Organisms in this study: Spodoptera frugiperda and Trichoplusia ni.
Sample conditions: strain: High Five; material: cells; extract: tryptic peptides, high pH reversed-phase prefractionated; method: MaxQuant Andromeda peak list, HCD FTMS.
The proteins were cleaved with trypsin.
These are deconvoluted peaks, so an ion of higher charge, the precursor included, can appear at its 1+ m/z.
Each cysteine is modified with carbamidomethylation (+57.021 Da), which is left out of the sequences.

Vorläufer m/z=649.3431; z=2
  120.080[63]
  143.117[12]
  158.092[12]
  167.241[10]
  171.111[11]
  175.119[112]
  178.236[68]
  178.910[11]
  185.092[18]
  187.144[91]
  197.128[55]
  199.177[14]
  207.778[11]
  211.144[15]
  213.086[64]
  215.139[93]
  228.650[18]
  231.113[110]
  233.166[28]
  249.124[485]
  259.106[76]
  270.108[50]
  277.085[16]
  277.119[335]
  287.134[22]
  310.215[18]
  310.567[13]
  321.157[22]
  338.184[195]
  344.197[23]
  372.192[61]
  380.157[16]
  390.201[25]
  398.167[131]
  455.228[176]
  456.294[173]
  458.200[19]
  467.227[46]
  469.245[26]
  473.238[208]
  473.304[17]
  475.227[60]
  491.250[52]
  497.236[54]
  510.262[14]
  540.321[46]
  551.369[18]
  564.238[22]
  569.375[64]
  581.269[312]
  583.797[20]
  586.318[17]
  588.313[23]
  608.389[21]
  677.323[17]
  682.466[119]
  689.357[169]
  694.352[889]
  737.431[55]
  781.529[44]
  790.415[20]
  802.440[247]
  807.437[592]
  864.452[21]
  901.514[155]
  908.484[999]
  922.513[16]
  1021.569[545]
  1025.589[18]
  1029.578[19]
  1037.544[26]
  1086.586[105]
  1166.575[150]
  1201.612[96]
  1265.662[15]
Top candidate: EFLTILNEYR (very strong, 99%)
Monoisotopic mass: 1296.6714 Da | Precursor error: +0.2 ppm | Bond coverage: 8 of 9 | From protein: Uncharacterized protein LOC113494126 isoform X1 (LOC113494126, A0A7E5VIJ3) | Position in protein: 5517-5526 | Species: Trichoplusia ni | Neutral mass: 1296.672 Da
Matched peaks:
* 120.080 = F immonium
* 158.092 = y1-NH3
* 175.119 = y1
* 187.144 = int LT-CO
* 197.128 = int LT-H2O
* 215.139 = int LT
* 249.124 = a2
* 259.106 = b2-H2O
* 277.119 = b2
* 321.157 = y2-NH3
* 338.184 = y2
* 372.192 = b3-H2O
* 390.201 = b3
* 467.227 = y3
* 473.238 = b4-H2O
* 491.250 = b4
* 564.238 = y4-NH3
* 581.269 = y4
* 586.318 = b5-H2O
* 677.323 = y5-NH3
* 694.352 = y5
* 790.415 = y6-NH3
* 807.437 = y6
* 908.484 = y7
* 1021.569 = y8